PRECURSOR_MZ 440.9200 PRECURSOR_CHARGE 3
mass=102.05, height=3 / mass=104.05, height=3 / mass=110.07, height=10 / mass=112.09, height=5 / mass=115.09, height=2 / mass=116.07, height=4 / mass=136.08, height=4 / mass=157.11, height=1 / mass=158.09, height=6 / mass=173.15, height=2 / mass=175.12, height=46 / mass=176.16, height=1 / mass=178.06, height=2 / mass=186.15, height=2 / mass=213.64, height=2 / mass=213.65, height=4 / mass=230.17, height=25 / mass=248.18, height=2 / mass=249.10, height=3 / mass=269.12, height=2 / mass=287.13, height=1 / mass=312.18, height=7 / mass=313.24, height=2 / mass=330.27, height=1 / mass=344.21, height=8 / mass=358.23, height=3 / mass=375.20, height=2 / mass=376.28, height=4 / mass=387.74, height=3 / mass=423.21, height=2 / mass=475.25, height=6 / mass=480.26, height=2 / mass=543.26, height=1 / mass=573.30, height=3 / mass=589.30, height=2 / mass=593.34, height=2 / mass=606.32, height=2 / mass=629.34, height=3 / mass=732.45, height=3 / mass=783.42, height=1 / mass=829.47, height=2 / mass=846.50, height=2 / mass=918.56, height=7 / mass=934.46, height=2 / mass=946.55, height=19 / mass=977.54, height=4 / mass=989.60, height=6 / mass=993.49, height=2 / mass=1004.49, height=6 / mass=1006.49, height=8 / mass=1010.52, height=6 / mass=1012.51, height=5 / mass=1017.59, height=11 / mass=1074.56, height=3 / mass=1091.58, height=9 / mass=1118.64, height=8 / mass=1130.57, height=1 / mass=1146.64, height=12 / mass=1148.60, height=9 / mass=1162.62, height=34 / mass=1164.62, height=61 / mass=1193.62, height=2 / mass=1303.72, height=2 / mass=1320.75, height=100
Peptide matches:
1. (tmt)-NMNK(tmt)AER (99%)
PTMs: a TMT 6/10/11-plex tag on the N-terminus and a TMT 6/10/11-plex tag on K4; Molecular formula: C49[13C]8H99N15[15N]2O16S; Intensity explained: 56%; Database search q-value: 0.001; Source protein: Bleomycin hydrolase (BLMH, Q13867); Observed mass: 1319.738 Da; Stretches of unproven order: none
Peak labels:
ion	m/z
precursor	1320.75
y1	175.12
cleaved tag	230.17
b4	946.55
b6	1146.64
b5	1017.59
b1	344.21
a6	1118.64
a4	918.56
a5	989.60
y1-NH3	158.09
b2	475.25
imm. R-NH3	112.09
y6	977.54
y4	732.45
imm. M	104.05
imm. E	102.05
y5	846.50
b3	589.30
y3	375.20
y5-NH3	829.47
y2-NH3	287.13
y1-H2O	157.11

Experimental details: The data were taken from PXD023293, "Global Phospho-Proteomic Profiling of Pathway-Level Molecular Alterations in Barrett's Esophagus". Source species: Homo sapiens. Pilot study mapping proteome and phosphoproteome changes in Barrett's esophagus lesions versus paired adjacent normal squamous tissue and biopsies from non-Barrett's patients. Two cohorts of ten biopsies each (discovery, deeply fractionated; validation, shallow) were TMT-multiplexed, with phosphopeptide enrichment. The sample: material: esophageal biopsy; multiplexed: Barrett's esophagus, paired adjacent normal and non-Barrett's control biopsies. The protease used was trypsin. MS/MS acquired on Q Exactive HF-X. Fragment peaks have been charge-reduced to 1+ wherever their charge could be determined.